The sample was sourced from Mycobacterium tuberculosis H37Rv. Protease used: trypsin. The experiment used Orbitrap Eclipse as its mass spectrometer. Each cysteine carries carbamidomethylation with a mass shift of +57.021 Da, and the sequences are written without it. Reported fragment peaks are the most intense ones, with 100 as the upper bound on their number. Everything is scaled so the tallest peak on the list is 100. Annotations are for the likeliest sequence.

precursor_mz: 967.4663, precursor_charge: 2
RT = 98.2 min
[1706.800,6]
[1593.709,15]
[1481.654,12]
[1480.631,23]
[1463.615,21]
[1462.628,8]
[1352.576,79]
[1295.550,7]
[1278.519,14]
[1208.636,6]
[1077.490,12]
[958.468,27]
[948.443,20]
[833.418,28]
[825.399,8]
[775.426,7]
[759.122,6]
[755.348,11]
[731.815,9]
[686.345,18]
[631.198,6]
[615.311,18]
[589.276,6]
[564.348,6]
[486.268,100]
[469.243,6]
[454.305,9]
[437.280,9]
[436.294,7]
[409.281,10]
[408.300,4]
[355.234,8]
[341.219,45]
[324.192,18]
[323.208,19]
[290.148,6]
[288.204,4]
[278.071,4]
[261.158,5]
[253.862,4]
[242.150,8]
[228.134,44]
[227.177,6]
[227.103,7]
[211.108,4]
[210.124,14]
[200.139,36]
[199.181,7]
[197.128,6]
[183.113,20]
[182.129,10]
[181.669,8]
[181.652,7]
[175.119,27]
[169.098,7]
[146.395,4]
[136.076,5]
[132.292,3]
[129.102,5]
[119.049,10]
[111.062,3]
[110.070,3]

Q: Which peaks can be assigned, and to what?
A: y1 +R (175.119) | y2 +D (290.148) | y4 +PV (486.268) | y5 +E (615.311) | y6 +A (686.345) | y7 +F (833.418) | y8 +D (948.443) | y9 +E (1077.490) | y10 +W[Dioxidation] (1295.550) | y11 +G (1352.576) | y12 +Q (1480.631) | y13 +L (1593.709) | y14 +L (1706.800) | b2 +QV (228.134) | b3 +L (341.219) | b4 +L (454.305) | y4-NH3 (469.243) | y10-NH3 (1278.519) | y12-H2O (1462.628) | y12-NH3 (1463.615) | y12-H2O++ (731.815) | b2-H2O (210.124) | b2-NH3 (211.108) | b3-H2O (323.208) | b3-NH3 (324.192) | b4-H2O (436.294) | b4-NH3 (437.280) | b5-H2O (564.348) | a2 (200.139) | precursor-H2O++ (958.468) | int PV (197.128) | int LL-CO (199.181) | int EP (227.103) | int LL (227.177) | int LQ (242.150) | int LLQ (355.234)

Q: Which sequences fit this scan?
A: QVLLQGW[Dioxidation]EDFAEPVDR [fairly high]

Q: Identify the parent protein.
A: Hydroxymycolate synthase MmaA4 (mmaA4, Q79FX8), residues 126 to 141.

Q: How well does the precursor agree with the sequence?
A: The calculated value is m/z 967.4682, and the resulting error is -1.9 ppm.

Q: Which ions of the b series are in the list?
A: b2, b3 and b4.